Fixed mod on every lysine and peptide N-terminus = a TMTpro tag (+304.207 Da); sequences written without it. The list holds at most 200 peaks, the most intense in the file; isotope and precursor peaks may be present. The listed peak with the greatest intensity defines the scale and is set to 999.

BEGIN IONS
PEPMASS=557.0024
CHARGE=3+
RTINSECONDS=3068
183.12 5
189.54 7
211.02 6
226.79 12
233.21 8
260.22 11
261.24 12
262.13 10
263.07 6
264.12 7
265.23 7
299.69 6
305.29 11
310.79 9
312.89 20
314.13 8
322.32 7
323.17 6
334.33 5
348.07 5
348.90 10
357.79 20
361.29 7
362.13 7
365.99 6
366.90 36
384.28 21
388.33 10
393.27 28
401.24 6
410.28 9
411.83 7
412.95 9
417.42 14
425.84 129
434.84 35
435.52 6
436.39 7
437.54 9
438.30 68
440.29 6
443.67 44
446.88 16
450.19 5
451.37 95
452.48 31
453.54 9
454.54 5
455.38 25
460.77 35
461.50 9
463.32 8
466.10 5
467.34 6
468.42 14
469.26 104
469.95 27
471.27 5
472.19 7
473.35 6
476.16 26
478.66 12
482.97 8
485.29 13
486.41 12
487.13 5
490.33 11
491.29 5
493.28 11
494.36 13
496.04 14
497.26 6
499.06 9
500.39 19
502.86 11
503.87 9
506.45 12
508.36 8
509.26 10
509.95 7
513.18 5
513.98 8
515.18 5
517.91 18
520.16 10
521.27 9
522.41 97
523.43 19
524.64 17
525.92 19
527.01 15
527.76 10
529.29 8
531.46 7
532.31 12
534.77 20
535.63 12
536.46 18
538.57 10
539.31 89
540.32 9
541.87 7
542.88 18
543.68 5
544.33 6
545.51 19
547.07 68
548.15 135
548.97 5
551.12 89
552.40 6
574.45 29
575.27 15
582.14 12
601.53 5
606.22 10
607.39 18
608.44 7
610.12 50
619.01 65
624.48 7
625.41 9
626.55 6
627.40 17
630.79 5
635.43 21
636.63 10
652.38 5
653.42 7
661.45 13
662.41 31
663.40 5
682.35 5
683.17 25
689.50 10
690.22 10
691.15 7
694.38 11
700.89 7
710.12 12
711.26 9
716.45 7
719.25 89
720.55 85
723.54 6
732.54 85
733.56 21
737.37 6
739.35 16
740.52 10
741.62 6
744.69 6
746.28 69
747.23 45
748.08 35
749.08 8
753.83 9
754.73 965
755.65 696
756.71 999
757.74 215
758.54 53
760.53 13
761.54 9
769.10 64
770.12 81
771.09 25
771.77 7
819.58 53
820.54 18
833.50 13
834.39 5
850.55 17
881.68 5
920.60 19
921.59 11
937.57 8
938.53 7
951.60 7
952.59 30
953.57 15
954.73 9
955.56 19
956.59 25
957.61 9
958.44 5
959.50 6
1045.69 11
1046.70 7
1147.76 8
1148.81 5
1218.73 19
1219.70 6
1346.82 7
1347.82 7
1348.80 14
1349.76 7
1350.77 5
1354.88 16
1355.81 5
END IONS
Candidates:
1. YRPESPLAK: probable, 90%
PTMs: only the fixed ones | Chemical formula: C64[13C]14H127N15[15N]4O20 | Precursor mass error: -0.1 ppm | Explained intensity: 14% | Cleavages seen: 5 of 8 | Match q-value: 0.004 | Source protein: Large ribosomal subunit protein eL8 (RpL7A, P46223) | Taxon: Drosophila melanogaster | Measured neutral mass: 1667.985 Da
Ion assignments:
ion	m/z
b4^2+	425.84
b5^2+	469.26
y2	522.41
y1	451.37
precursor-H2O^3+	551.12
y4	732.54
y5	819.58
b8^2+	610.12
y4^2+	366.90
y1 isotope	452.48
b7^2+	574.45
y3	635.43
y4 isotope	733.56
y2 isotope	523.43
y5 isotope	820.54
y3 isotope	636.63

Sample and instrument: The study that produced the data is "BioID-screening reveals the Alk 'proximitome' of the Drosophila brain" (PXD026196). Sample from Drosophila melanogaster. Streptavidin pull-down of biotinylated proteins from larval brains, on-bead LysC/trypsin digestion, TMTpro labelling, high-pH reversed-phase fractionation; nanoLC C18 on Orbitrap Fusion Lumos, data-dependent SPS-MS3 reporter quantitation. Experimental condition: material: larval brain; extract: streptavidin pull-down of biotinylated proteins. The peptides result from digestion with trypsin. MS/MS on Orbitrap Fusion Lumos, fragmentation by CID. Low-resolution MS/MS; allow 0.5 m/z on fragment masses.